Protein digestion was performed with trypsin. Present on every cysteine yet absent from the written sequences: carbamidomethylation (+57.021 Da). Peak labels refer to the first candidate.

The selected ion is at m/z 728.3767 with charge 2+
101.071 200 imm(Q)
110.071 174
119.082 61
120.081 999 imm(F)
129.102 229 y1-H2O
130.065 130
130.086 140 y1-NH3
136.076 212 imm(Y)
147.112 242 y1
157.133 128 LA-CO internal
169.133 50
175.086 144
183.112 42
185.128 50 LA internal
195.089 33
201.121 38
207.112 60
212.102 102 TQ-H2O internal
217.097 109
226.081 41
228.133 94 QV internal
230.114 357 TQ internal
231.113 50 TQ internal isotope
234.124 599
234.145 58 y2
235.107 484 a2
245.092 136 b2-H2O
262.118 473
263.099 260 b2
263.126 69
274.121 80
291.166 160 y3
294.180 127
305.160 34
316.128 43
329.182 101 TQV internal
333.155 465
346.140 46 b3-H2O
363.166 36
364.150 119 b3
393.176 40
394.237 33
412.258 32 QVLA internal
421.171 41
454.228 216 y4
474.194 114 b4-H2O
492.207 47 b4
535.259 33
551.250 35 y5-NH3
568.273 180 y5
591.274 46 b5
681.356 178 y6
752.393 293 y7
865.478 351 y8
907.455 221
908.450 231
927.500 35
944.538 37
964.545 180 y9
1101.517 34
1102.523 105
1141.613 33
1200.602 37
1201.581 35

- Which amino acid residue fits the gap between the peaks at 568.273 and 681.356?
  They sit 113.083 apart, and that matches leucine or isoleucine (L/I) (residue mass 113.084).

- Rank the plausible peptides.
    DFTQVLALNYGSK - high

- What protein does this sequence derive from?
  Isoprenyl transferase (uppS, P55984, Helicobacter pylori), residues 123 to 135.

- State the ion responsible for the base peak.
  That's imm(F) at m/z 120.081, in other words the immonium ion of phenylalanine.